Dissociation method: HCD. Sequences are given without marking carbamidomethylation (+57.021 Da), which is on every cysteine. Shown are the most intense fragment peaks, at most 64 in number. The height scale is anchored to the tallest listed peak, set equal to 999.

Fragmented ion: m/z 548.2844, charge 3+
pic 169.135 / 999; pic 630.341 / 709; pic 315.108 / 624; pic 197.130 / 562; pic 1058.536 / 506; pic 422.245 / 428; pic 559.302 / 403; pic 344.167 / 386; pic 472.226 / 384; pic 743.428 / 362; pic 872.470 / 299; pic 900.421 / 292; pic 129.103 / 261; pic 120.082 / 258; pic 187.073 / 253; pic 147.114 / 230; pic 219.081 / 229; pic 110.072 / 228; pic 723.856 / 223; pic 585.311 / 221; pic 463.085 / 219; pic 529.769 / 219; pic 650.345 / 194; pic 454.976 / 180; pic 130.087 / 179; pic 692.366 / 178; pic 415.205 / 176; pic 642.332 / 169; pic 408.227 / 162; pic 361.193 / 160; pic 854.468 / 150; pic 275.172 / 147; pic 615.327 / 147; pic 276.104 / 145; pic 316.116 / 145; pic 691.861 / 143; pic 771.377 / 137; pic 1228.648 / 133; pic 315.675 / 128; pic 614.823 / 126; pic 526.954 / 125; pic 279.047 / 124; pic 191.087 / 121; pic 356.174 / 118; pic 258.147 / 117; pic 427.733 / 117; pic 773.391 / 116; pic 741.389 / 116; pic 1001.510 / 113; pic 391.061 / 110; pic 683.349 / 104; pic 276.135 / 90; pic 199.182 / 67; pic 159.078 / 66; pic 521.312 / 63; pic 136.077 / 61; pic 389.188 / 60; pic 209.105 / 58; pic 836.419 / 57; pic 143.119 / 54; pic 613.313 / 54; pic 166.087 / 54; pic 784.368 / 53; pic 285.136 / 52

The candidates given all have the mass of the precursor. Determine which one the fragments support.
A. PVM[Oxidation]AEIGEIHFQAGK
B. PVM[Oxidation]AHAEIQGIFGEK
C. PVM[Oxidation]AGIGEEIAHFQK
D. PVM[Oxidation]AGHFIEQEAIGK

C, peptide PVM[Oxidation]AGIGEEIAHFQK. b and y ion matches: 10 for A, 9 for B, 24 for C and 10 for D.

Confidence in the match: 0.99
Fragment matches: [(110.072, "imm(H)"), (120.082, "imm(F)"), (129.103, "y(1)-H2O"), (130.087, "y(1)-NH3"), (147.114, "y(1)"), (159.078, "int. GE-CO"), (169.135, "a(2)"), (187.073, "int. GE"), (191.087, "int. M[Oxidation]A-CO"), (197.130, "b(2)"), (209.105, "int. AH"), (219.081, "int. M[Oxidation]A"), (258.147, "y(2)-NH3"), (275.172, "y(2)"), (276.104, "int. M[Oxidation]AG"), (276.135, "int. FQ"), (285.136, "int. HF"), (315.675, "y(5)++"), (316.116, "int. GEE"), (344.167, "b(3)"), (356.174, "int. AHF"), (389.188, "int. M[Oxidation]AGI"), (408.227, "b(5)-CH4SO"), (415.205, "b(4)"), (422.245, "y(3)"), (427.733, "y(7)-H2O++"), (472.226, "b(5)"), (521.312, "b(6)-CH4SO"), (526.954, "parent-CH4SO+++"), (529.769, "y(9)++"), (559.302, "y(4)"), (585.311, "b(6)"), (613.313, "y(5)-NH3"), (614.823, "y(11)++"), (615.327, "y(11)++ 13C"), (630.341, "y(5)"), (642.332, "b(7)"), (650.345, "y(12)++"), (691.861, "y(13)-CH4SO++"), (692.366, "y(13)-CH4SO++ 13C"), (723.856, "y(13)++"), (743.428, "y(6)"), (771.377, "b(8)"), (773.391, "y(14)++"), (836.419, "b(9)-CH4SO"), (854.468, "y(7)-H2O"), (872.470, "y(7)"), (900.421, "b(9)"), (1001.510, "y(8)"), (1058.536, "y(9)"), (1228.648, "y(11)")]